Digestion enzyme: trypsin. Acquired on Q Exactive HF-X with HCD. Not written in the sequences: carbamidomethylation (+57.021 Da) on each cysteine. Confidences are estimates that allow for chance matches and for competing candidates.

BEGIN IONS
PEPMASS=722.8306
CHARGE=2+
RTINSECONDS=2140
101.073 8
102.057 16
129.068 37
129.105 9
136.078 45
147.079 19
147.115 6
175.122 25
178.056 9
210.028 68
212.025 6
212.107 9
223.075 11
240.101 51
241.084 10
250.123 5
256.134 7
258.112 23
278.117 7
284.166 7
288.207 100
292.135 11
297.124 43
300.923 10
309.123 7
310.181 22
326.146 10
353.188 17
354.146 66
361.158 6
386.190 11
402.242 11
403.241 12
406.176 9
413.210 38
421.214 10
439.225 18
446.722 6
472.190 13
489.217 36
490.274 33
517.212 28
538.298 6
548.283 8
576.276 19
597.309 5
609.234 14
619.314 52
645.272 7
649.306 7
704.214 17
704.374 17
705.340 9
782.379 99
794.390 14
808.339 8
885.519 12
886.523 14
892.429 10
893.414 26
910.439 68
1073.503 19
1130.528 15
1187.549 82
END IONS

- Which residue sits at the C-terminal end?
  R (arginine).

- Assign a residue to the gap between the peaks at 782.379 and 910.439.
  That is a gap of 128.060, so it matches glutamine (Q) (residue mass 128.059).

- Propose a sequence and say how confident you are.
  EQGGYQYESDIR
Reliability: 99%
Other possibilities: n/a

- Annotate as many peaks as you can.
  imm Q 101.07 | a1 102.06 | imm Y 136.08 | y1 175.12 | b2-H2O 240.10 | b2-NH3 241.08 | b2 258.11 | int GGY 278.12 | y2 288.21 | int YQ 292.14 | b3-H2O 297.12 | b4-H2O 354.15 | int QGGY 406.18 | y7-H2O²⁺ 446.72 | y4 490.27 | b5-H2O 517.21 | y5 619.31 | b6-H2O 645.27 | y11-H2O²⁺ 649.31 | y6 782.38 | b7-H2O 808.34 | y7-H2O 892.43 | y7-NH3 893.41 | y7 910.44 | y8 1073.50 | y9 1130.53 | y10 1187.55

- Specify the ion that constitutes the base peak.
  Ion y2 is the peak at m/z 288.207: the last 2 residues (IR), charge 1+.

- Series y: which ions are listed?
  y1, y2, y4, y5, y6, y7, y8, y9 and y10.

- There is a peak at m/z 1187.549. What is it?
  At m/z 1187.549: y10, corresponding to the last 10 residues (GGYQYESDIR), charge 1+.

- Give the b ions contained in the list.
  b2.